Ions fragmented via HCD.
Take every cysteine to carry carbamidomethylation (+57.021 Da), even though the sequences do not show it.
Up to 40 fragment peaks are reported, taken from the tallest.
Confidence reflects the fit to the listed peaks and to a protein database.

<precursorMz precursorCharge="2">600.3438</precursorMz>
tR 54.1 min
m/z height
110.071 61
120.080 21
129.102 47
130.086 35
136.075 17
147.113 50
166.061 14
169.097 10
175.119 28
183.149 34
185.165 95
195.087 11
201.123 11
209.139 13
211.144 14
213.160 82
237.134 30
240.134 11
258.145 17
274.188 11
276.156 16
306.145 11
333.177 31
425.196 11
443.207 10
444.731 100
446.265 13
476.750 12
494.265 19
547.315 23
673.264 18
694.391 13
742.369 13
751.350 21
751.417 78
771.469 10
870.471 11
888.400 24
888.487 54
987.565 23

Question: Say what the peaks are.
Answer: y1 +K at 147.113; y2 +E at 276.156; y3 +G at 333.177; y4 +L at 446.265; y5 +T at 547.315; y8 2+ +HGF at 444.731; y9 2+ +V at 494.265; b2 +VI at 213.160; y1-H2O at 129.102; y1-NH3 at 130.086; y2-H2O at 258.145; a2 at 185.165; int HG at 195.087; int VH-CO at 209.139; int VH at 237.134; int GFT at 306.145; imm. H at 110.071; imm. F at 120.080

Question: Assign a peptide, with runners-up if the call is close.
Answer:
1) VIVHGFTLGEK | 99%

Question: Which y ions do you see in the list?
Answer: y1, y2, y3, y4, y5, y8 and y9.

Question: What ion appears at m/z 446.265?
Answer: For m/z 446.265, the assignment is y4: the last 4 residues (LGEK), charge 1+.